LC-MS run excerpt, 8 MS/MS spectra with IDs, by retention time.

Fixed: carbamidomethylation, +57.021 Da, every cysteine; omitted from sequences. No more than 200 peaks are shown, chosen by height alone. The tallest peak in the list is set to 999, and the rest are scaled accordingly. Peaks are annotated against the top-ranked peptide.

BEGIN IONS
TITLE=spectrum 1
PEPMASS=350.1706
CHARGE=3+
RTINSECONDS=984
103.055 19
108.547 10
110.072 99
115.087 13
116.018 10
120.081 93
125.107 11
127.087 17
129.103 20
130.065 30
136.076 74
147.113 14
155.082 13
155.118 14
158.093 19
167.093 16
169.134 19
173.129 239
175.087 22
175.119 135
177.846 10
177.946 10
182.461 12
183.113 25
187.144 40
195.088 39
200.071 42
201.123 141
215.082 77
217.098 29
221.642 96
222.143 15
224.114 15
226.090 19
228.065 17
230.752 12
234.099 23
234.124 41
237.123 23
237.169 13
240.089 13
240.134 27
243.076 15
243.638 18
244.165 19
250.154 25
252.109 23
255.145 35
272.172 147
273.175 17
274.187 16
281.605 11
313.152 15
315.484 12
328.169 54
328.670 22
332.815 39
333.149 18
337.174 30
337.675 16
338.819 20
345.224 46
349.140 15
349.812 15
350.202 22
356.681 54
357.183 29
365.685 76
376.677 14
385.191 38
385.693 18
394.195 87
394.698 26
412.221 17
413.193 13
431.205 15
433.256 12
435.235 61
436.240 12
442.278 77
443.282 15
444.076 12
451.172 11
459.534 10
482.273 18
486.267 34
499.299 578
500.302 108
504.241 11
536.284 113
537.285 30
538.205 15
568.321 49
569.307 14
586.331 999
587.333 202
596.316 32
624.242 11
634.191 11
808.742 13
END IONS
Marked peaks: 175.119: y1+ +R | 272.172: y2+ +P | 435.235: y3+ +Y | 536.284: y4+ +T | 337.174: y5++ +H | 365.685: y6++ +G | 394.195: y7++ +G | 158.093: y1-NH3+ | 255.145: y2-NH3+ | 328.169: y5-H2O++ | 356.681: y6-H2O++ | 385.191: y7-H2O++ | 234.124: a2+ | 252.109: internal GGH | 110.072: Imm-H | 120.081: Imm-F | 136.076: Imm-Y | 273.175: y2+ isotope | 328.670: y5-H2O++ isotope | 337.675: y5++ isotope | 357.183: y6-H2O++ isotope | 385.693: y7-H2O++ isotope | 394.698: y7++ isotope | 436.240: y3+ isotope | 537.285: y4+ isotope
Proposed peptides:
1. NFGGHTYPR (firm, 99%)
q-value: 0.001

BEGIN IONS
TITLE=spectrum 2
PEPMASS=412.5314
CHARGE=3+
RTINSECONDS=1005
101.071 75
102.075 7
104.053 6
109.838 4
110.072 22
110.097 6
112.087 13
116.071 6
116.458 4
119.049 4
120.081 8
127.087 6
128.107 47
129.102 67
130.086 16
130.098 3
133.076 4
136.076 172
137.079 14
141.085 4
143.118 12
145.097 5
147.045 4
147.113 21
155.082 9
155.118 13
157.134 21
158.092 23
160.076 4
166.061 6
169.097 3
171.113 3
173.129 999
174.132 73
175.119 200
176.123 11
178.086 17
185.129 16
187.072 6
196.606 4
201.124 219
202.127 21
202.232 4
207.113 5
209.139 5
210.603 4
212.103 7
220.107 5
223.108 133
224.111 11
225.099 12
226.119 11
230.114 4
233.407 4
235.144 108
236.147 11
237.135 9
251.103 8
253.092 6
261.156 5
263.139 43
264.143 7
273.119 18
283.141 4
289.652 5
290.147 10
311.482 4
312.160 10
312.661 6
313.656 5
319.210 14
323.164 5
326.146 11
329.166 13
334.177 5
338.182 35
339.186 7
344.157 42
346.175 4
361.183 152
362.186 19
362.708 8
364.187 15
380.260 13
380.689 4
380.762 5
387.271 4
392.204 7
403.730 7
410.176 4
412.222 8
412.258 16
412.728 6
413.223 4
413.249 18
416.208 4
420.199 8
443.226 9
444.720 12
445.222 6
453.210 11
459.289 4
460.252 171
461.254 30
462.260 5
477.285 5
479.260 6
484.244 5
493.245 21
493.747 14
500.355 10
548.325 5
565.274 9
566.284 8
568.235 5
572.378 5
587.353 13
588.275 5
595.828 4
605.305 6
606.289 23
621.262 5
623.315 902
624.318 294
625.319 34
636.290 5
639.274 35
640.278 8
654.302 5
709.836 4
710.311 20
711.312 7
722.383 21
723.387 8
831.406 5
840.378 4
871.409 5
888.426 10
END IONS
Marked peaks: 147.113: y1+ +K | 261.156: y2+ +N | 479.260: y4+ +FA | 380.689: y7++ +GHS | 831.406: y8+ +A | 416.208: y8++ | 888.426: y9+ +G | 444.720: y9++ | 493.245: y10++ +P | 329.166: y10+++ | 251.103: b2+ +SY | 129.102: y1-H2O+ | 130.086: y1-NH3+ | 461.254: y4-H2O+ | 871.409: y9-NH3+ | 484.244: y10-H2O++ | 223.108: a2+ | 110.072: Imm-H | 120.081: Imm-F | 136.076: Imm-Y | 137.079: Imm-Y isotope | 224.111: a2+ isotope | 445.222: y9++ isotope | 462.260: y4-H2O+ isotope | 493.747: y10++ isotope
Proposed peptides:
1. SYPGAGHSFANK (good, 85%)
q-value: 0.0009
Probable co-eluting peptide: TVYVADR, 2+, precursor 412.22. Ions: 175.119: y1+ | 201.124: b2+ | 290.147: y2+ | 361.183: y3+ | 364.187: b3+ | 460.252: y4+ | 623.315: y5+ | 722.383: y6+

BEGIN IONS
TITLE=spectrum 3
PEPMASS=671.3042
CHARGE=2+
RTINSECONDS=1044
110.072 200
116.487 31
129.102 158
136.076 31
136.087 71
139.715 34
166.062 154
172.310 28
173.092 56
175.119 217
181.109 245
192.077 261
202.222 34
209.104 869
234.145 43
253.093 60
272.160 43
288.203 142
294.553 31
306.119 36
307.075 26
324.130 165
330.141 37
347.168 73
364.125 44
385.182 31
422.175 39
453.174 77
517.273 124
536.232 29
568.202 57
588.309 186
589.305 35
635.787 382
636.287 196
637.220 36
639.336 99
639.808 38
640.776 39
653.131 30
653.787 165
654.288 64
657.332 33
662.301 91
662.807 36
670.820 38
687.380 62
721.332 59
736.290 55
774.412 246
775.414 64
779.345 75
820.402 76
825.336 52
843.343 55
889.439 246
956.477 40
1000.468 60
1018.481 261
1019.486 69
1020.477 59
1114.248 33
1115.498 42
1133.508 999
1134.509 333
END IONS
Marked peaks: 175.119: y1+ +R | 347.168: y3+ +GD | 517.273: y5+ +GI | 588.309: y6+ +A | 687.380: y7+ +V | 774.412: y8+ +S | 889.439: y9+ +D | 1018.481: y10+ +E | 1133.508: y11+ +D | 635.787: y12++ +H | 209.104: b2+ +AH | 324.130: b3+ +D | 453.174: b4+ +E | 568.202: b5+ +D | 825.336: b8+ +SVA | 330.141: y3-NH3+ | 1000.468: y10-H2O+ | 1115.498: y11-H2O+ | 306.119: b3-H2O+ | 637.220: b6-H2O+ | 736.290: b7-H2O+ | 181.109: a2+ | 662.301: precursor-H2O++ | 253.093: internal HD | 110.072: Imm-H | 636.287: y12++ isotope | 662.807: precursor-H2O++ isotope | 775.414: y8+ isotope | 1019.486: y10+ isotope | 1134.509: y11+ isotope
Proposed peptides:
1. AHDEDSVAGIGDR (firm, 99%)
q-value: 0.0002

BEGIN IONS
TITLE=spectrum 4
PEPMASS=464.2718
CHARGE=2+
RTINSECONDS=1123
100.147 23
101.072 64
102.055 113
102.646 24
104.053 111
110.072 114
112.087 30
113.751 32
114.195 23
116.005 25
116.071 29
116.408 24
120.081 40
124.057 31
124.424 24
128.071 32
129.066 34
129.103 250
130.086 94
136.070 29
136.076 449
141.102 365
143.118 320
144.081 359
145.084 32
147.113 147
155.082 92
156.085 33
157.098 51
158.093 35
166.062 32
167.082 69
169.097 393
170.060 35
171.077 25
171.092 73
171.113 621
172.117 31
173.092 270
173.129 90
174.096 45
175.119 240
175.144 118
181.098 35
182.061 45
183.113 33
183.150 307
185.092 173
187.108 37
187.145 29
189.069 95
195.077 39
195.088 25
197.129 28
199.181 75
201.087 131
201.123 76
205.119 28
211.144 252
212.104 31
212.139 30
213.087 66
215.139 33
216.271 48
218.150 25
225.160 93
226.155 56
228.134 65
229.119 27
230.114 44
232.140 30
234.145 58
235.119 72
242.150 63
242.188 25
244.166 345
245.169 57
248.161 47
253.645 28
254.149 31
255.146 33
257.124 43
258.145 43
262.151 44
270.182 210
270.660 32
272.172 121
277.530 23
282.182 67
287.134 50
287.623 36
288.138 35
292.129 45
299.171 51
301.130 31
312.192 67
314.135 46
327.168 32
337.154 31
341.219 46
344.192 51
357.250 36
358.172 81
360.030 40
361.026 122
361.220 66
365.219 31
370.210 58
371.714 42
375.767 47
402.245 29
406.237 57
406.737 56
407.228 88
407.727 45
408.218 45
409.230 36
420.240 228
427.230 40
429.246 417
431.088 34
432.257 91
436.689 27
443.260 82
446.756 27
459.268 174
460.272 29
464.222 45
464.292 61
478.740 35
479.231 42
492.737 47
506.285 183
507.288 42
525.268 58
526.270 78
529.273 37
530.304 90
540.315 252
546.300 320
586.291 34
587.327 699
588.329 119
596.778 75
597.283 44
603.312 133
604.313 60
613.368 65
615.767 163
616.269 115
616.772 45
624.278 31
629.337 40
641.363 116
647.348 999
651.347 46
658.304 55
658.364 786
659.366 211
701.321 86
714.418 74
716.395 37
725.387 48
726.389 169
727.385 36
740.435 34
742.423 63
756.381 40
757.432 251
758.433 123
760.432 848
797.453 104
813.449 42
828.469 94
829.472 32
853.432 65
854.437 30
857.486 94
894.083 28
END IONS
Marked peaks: 175.119: y1+ +R | 232.140: y2+ +G | 402.245: y4+ +AV | 459.268: y5+ +G | 530.304: y6+ +A | 587.327: y7+ +G | 658.364: y8+ +A | 757.432: y9+ +V | 828.469: y10+ +A | 171.113: b2+ +VA | 270.182: b3+ +V | 341.219: b4+ +A | 158.093: y1-NH3+ | 143.118: a2+ | 242.188: a3+ | 228.134: internal VAG | 242.150: internal AVA | 257.124: internal AGAG | 299.171: internal AVAG | 112.087: Imm-R-NH3 | 172.117: b2+ isotope | 460.272: y5+ isotope | 588.329: y7+ isotope | 659.366: y8+ isotope | 758.433: y9+ isotope | 829.472: y10+ isotope
Proposed peptides:
1. VAVAGAGAVGR (firm, 99%)
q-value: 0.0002
Probable co-eluting peptide: MGVTPPQAK, 2+, precursor 464.75. Ions: 147.113: y1+ | 189.069: b2+ | 218.150: y2+ | 288.138: b3+ | 443.260: y4+ | 540.315: y5+ | 641.363: y6+ | 740.435: y7+ | 797.453: y8+

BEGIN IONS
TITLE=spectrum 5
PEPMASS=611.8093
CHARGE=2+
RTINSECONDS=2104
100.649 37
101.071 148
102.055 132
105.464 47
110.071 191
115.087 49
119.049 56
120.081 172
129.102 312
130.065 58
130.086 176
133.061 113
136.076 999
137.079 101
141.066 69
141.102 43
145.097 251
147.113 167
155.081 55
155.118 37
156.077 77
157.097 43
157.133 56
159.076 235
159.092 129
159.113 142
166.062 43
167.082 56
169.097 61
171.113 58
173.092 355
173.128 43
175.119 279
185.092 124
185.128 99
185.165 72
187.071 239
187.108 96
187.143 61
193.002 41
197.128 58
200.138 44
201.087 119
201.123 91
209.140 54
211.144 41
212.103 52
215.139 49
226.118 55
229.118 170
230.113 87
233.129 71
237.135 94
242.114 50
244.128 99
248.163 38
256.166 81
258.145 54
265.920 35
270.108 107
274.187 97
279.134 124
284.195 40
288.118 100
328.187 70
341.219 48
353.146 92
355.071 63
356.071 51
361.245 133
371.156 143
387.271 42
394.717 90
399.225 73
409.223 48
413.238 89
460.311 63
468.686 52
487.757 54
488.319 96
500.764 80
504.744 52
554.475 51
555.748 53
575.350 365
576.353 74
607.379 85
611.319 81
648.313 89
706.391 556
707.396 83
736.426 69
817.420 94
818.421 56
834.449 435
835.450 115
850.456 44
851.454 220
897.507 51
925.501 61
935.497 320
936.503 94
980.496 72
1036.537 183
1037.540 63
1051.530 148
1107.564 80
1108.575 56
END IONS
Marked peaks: 175.119: y1+ +R | 274.187: y2+ +V | 387.271: y3+ +L | 488.319: y4+ +T | 575.350: y5+ +S | 706.391: y6+ +M | 834.449: y7+ +Q | 935.497: y8+ +T | 1036.537: y9+ +T | 187.071: b2+ +DA | 288.118: b3+ +T | 817.420: y7-NH3+ | 270.108: b3-H2O+ | 371.156: b4-H2O+ | 159.076: a2+ | 101.071: Imm-Q | 576.353: y5+ isotope | 707.396: y6+ isotope | 818.421: y7-NH3+ isotope | 835.450: y7+ isotope | 936.503: y8+ isotope | 1037.540: y9+ isotope
Proposed peptides:
1. DATTQMSTLVR (firm, 99%)
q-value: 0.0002
Probable co-eluting peptide: TAAENEFVTLK, 2+, precursor 611.82. Ions: 147.113: y1+ | 173.092: b2+ | 244.128: b3+ | 361.245: y3+ | 460.311: y4+ | 607.379: y5+ | 736.426: y6+

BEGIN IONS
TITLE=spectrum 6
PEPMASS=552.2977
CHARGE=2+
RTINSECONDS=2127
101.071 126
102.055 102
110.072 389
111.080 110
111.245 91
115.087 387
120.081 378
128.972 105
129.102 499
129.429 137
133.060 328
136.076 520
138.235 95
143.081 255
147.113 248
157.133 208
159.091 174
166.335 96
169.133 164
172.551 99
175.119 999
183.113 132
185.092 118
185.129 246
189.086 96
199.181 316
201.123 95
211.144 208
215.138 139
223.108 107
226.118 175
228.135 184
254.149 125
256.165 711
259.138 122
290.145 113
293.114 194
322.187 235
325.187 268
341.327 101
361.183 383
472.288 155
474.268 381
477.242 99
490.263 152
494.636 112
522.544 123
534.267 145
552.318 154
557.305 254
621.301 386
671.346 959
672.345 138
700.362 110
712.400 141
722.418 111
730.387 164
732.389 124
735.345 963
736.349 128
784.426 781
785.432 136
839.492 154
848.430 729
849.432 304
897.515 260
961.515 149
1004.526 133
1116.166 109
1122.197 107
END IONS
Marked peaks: 175.119: y1+ +R | 290.145: y2+ +D | 361.183: y3+ +A | 474.268: y4+ +I | 621.301: y5+ +M[Oxidation] | 735.345: y6+ +N | 848.430: y7+ +L | 961.515: y8+ +I | 143.081: b2+ +AA | 256.165: b3+ +I | 557.305: y5-CH4SO+ | 671.346: y6-CH4SO+ | 784.426: y7-CH4SO+ | 897.515: y8-CH4SO+ | 115.087: a2+ | 672.345: y6-CH4SO+ isotope | 736.349: y6+ isotope | 785.432: y7-CH4SO+ isotope | 849.432: y7+ isotope
Proposed peptides:
1. AAILNM[Oxidation]IADR (firm, 99%)
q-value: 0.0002

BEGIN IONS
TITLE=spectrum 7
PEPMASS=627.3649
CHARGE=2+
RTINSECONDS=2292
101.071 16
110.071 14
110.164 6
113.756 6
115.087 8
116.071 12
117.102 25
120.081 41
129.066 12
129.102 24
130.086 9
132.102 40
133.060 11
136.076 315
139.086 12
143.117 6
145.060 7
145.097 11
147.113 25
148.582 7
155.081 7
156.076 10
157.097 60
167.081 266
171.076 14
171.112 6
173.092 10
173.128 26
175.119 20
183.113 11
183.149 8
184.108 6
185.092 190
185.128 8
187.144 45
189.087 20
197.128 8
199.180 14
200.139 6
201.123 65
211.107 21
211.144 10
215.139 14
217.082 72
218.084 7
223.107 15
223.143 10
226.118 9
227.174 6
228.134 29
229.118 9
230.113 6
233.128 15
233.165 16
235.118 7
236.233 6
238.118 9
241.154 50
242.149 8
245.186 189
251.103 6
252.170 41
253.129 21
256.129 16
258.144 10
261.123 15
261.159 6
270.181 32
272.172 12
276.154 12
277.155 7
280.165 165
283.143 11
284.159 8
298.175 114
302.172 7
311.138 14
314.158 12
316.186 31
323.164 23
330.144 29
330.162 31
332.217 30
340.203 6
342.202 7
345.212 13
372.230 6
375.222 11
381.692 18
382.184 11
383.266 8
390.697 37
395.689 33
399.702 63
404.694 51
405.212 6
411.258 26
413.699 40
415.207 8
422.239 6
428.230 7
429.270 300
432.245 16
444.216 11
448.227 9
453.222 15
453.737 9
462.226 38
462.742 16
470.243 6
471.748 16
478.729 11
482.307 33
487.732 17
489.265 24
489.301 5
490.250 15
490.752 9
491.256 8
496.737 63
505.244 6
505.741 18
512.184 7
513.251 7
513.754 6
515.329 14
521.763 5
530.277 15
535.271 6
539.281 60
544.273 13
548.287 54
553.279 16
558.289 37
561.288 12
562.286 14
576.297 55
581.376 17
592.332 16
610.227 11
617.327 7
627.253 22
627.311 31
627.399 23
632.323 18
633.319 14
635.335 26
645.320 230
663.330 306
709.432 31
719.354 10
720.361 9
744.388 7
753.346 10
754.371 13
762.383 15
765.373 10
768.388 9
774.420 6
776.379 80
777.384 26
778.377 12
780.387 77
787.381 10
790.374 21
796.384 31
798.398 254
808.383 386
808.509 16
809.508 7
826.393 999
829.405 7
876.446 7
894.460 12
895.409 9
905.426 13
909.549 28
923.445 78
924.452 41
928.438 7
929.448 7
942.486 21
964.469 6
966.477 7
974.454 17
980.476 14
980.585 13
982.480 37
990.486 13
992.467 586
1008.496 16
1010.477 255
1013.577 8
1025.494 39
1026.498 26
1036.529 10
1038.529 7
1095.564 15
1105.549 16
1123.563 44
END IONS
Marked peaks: 175.119: y1+ +R | 272.172: y2+ +P | 482.307: y4+ +PI | 581.376: y5+ +V | 709.432: y6+ +Q | 808.509: y7+ +V | 909.549: y8+ +T | 980.585: y9+ +A | 173.092: b2+ +AT | 155.081: b2-H2O+ | 256.129: b3-H2O+ | 145.097: a2+ | 101.071: Imm-Q | 809.508: y7+ isotope
Proposed peptides:
1. ATTATVQVPIPR (good, 90%)
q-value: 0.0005
Probable co-eluting peptide: TDIFGSAADVEK, 2+, precursor 626.80. Ions: 147.113: y1+ | 217.082: b2+ | 276.154: y2+ | 375.222: y3+ | 490.250: y4+ | 561.288: y5+ | 632.323: y6+ | 719.354: y7+ | 776.379: y8+ | 923.445: y9+ | 1036.529: y10+

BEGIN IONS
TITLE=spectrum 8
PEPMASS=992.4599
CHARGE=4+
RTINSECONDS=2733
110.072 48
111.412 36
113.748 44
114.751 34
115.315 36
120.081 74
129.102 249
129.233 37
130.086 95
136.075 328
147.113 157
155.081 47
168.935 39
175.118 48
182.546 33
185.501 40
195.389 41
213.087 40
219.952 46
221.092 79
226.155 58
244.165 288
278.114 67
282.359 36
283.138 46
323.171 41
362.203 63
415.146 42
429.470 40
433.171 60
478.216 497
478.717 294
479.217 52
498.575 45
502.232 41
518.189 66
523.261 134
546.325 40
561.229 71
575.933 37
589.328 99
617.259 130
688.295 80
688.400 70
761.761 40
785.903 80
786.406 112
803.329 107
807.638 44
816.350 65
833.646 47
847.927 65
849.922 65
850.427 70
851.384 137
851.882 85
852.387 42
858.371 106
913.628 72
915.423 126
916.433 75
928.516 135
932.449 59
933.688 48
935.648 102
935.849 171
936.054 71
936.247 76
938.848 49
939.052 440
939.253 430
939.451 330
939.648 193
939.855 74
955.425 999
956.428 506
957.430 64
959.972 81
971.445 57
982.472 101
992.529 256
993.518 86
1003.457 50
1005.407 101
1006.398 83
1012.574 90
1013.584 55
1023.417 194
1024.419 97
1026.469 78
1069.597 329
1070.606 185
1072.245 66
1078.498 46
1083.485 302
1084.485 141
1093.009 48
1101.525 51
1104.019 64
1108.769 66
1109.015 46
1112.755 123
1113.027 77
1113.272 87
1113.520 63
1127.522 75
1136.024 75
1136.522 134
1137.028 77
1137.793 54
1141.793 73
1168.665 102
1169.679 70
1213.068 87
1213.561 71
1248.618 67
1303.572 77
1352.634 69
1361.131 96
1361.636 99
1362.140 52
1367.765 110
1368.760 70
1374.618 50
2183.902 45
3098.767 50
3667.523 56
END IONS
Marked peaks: 175.118: y1+ +R | 523.261: y4+ +QGY | 858.371: y7+ +GYD | 955.425: y8+ +P | 478.216: y8++ | 1026.469: y9+ +A | 1083.485: y10+ +G | 1303.572: y12+ +GY | 1374.618: y13+ +A | 221.092: b2+ +GY | 433.171: b4+ +PD | 561.229: b5+ +Q | 803.329: b8+ +GQG | 1023.417: b10+ +GY | 1136.024: b21++ | 1213.068: b23++ +PG | 1361.131: b27++ | 1005.407: b10-H2O+ | 1006.398: b10-NH3+ | 1127.522: b21-NH3++ | 1352.634: b27-NH3++ | 278.114: internal GGY | 283.138: internal GAPG | 323.171: internal PGPA | 136.075: Imm-Y | 478.717: y8++ isotope | 479.217: y8++ 2nd isotope | 956.428: y8+ isotope | 957.430: y8+ 2nd isotope | 1024.419: b10+ isotope | 1084.485: y10+ isotope | 1136.522: b21++ isotope | 1137.028: b21++ 2nd isotope | 1213.561: b23++ isotope | 1361.636: b27++ isotope | 1362.140: b27++ 2nd isotope
Proposed peptides:
1. GYPDQGQGGYPPPYEQRPPVSPGPAAGYGAPGYDQGYR (good, 90%)
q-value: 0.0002

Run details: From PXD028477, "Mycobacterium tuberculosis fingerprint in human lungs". The study covers Homo sapiens and Mycobacterium tuberculosis H37Rv. Recorded for this sample: material: exhaled breath condensate; extract: total protein, trypsin digest. The enzyme used for digestion was trypsin. Acquisition instrument: Q Exactive HF-X.